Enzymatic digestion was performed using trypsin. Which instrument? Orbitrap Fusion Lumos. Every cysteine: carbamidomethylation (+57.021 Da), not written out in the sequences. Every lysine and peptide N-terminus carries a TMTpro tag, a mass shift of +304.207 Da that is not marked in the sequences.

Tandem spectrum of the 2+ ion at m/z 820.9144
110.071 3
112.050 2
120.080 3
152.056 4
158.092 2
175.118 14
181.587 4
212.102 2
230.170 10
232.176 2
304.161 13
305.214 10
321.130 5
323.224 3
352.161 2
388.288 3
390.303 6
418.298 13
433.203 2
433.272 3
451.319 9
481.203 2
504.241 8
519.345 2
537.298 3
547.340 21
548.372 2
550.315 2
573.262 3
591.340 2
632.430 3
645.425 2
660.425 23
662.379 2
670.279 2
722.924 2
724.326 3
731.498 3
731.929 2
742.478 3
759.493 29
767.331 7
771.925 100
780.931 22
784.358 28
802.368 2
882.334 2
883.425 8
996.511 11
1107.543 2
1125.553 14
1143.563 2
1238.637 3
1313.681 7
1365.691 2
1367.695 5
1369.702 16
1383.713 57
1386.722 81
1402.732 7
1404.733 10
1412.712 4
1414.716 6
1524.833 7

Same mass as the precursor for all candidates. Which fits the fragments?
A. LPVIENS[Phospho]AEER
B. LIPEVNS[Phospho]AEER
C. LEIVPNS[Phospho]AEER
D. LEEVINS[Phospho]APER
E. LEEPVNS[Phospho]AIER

Choice C (LEIVPNS[Phospho]AEER).

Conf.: almost certain, 99%
What each peak is:
158.09  y1-NH3
175.12  y1
212.10  int PN
304.16  y2
305.21  whole tag
390.30  a1
418.30  b1
433.20  y3
504.24  y4
519.35  a2
547.34  b2
573.26  y5-H3PO4
632.43  a3
660.43  b3
731.50  a4
759.49  b4
771.93  precursor-H3PO4^2
784.36  y7-H3PO4
882.33  y7
883.43  y8-H3PO4
996.51  y9-H3PO4
1125.55  y10-H3PO4